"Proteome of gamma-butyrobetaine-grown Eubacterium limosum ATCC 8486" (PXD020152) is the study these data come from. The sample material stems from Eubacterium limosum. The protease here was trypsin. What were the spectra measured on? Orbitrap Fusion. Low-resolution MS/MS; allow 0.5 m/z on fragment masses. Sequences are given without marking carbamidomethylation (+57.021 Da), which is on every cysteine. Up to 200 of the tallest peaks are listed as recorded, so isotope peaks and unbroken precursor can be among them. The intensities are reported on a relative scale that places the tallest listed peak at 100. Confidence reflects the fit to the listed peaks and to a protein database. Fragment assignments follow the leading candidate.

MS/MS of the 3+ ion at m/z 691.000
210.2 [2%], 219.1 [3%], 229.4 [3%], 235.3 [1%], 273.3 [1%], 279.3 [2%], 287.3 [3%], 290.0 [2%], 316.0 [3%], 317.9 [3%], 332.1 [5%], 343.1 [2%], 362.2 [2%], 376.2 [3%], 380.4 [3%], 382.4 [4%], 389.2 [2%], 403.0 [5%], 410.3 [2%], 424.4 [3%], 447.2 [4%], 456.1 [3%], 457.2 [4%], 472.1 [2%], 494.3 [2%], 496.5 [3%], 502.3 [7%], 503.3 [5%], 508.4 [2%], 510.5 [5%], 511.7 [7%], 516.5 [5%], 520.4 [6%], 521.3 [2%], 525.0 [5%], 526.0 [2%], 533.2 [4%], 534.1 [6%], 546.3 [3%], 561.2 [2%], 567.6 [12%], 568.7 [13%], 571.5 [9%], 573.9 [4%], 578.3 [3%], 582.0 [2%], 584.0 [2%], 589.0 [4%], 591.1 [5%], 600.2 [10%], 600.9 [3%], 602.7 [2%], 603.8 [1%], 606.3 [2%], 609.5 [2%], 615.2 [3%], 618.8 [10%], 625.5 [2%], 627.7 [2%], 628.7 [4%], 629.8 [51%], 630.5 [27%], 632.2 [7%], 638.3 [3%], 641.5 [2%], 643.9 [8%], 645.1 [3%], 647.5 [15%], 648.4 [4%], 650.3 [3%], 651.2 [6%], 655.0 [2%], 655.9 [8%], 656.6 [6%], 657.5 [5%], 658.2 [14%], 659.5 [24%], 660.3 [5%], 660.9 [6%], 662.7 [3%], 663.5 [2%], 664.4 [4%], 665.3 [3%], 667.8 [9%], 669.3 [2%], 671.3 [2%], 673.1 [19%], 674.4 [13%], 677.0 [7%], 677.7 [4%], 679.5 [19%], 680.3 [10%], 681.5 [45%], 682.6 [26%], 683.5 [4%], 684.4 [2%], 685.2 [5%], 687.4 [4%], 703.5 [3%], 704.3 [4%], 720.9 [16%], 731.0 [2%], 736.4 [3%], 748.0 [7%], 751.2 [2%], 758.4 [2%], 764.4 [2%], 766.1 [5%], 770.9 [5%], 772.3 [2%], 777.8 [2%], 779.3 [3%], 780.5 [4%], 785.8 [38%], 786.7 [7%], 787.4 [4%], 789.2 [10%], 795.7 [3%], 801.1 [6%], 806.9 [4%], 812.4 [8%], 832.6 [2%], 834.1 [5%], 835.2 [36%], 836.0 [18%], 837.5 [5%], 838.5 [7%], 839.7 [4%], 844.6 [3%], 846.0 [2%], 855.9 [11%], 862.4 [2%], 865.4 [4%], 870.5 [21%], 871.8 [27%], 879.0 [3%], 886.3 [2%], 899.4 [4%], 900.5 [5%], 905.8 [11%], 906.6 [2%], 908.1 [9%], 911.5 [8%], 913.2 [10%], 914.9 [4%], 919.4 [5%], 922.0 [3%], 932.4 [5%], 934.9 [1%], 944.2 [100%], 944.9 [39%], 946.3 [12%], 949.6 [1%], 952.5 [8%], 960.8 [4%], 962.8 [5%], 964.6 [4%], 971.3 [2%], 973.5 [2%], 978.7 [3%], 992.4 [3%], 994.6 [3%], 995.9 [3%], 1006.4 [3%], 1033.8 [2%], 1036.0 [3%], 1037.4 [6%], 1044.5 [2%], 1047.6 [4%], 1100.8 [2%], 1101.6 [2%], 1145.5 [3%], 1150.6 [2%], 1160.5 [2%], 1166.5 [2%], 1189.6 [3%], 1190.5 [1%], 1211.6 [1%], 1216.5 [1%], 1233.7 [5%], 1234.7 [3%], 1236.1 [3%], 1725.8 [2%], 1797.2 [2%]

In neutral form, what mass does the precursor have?
Mass (neutral) 2069.978 Da, computed as (m/z − 1.00728) × 3.

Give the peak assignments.
ion	m/z
y6	703.5
y10++	546.3
y12++	647.5
y13++	720.9
y14++	785.8
y15++	835.2
y16++	870.5
y17++	944.2
y17+++	629.8
b3	332.1
b5	502.3
b8	865.4
b11	1166.5
b16	1725.8

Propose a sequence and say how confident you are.
  ALFAVEFSDADSDDEIAKK 0.99

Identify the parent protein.
Acetyl-CoA decarbonylase/synthase complex subunit gamma (acsC, A0AAC9W2C6), residues 92 to 110; number of other genes with the same peptide: 1.